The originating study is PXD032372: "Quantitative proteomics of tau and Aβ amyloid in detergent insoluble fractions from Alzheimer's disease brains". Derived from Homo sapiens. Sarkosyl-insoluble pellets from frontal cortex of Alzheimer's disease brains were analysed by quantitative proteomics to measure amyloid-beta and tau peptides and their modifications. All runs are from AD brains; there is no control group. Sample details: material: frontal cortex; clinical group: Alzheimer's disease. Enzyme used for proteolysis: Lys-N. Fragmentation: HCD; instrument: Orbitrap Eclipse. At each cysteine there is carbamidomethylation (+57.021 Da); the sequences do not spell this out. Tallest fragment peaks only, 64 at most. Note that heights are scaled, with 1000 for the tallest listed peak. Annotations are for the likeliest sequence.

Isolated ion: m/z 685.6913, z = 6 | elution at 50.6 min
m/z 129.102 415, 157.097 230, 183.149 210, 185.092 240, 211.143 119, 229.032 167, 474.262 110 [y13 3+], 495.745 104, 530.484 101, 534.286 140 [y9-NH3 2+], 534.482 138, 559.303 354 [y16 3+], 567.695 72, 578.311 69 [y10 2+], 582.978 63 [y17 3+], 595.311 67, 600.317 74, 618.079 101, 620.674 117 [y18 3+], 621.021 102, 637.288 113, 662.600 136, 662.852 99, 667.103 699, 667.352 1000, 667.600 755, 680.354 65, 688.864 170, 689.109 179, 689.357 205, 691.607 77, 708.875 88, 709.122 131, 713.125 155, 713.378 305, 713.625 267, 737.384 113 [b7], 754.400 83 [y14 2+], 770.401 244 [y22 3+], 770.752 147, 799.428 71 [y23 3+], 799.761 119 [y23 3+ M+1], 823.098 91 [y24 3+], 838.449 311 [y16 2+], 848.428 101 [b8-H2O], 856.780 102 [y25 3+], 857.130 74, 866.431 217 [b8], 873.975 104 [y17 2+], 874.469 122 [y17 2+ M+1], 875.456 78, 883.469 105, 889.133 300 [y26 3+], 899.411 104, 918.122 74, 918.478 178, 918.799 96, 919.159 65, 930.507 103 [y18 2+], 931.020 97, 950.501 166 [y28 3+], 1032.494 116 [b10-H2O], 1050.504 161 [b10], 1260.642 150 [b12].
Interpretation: KTPSPPEEPSPLPSPTASPNHTLAPASPAPARPRSPSQTR
Confidence in the match: probable, 90%
PTMs: none; Mass error: -1.2 ppm; Matched intensity: 32%; Backbone bonds with an ion: 15 of 39; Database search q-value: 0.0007; Taxon: Homo sapiens; Observed mass: 4108.104 Da